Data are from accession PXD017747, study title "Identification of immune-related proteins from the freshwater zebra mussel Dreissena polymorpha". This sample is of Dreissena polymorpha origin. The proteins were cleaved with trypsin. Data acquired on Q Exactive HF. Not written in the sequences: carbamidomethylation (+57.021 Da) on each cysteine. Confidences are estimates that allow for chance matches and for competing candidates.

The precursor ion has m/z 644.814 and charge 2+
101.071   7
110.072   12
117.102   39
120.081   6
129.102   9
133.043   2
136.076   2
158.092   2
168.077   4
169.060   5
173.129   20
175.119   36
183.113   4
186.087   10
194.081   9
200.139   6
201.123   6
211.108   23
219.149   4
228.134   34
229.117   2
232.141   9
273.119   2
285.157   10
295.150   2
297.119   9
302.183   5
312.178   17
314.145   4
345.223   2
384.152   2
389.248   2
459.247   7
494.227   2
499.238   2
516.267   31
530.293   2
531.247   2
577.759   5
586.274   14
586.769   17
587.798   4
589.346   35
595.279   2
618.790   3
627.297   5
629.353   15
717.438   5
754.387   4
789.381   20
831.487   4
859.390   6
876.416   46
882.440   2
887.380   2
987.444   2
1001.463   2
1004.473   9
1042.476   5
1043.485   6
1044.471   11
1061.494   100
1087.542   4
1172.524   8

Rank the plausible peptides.
1. VQGQSCLGFHR: very high

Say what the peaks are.
101.071  imm Q
110.072  imm H
120.081  imm F
133.043  imm C(cam)
158.092  y1-NH3
175.119  y1
186.087  int(QG)
200.139  a2
211.108  b2-NH3
228.134  b2
273.119  int(GQS)
285.157  b3
295.150  y2-NH3
312.178  y2
314.145  int(QGQ)
459.247  y3
494.227  y8-NH3 2+
499.238  y4-NH3
516.267  y4
531.247  y9 2+
586.274  y10-H2O 2+
586.769  y10-NH3 2+
595.279  y10 2+
629.353  y5
789.381  y6
859.390  y7-NH3
876.416  y7
987.444  y8-NH3
1004.473  y8
1043.485  y9-H2O
1044.471  y9-NH3
1061.494  y9
1172.524  y10-NH3